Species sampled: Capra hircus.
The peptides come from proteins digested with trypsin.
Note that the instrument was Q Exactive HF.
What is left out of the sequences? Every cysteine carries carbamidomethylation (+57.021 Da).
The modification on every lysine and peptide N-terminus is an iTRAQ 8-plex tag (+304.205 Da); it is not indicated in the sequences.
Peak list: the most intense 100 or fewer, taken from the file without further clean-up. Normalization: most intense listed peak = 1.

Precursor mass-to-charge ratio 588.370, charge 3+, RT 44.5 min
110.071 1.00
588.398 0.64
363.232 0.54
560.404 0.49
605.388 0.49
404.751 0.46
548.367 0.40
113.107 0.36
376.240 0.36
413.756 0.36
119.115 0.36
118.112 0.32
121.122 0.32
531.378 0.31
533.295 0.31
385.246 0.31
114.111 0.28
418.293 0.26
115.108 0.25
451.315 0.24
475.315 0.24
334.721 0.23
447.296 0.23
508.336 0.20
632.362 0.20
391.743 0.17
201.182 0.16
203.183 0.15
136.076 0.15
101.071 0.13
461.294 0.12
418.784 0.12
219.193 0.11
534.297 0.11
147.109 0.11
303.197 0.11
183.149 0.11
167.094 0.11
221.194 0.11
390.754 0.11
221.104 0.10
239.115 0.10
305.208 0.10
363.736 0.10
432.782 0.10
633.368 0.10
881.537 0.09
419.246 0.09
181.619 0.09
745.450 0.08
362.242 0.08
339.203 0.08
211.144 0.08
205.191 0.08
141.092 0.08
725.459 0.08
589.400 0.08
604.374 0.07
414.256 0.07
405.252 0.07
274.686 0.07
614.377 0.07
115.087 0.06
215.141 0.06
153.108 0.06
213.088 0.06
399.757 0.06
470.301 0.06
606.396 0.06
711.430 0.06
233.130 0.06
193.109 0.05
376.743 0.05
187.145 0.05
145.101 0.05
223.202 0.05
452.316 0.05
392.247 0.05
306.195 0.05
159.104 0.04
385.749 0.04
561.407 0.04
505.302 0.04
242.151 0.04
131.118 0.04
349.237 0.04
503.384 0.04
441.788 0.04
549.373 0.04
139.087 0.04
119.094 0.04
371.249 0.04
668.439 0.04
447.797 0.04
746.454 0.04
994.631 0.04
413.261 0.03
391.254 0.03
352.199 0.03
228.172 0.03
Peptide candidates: none found
Measured neutral mass: 1762.088 Da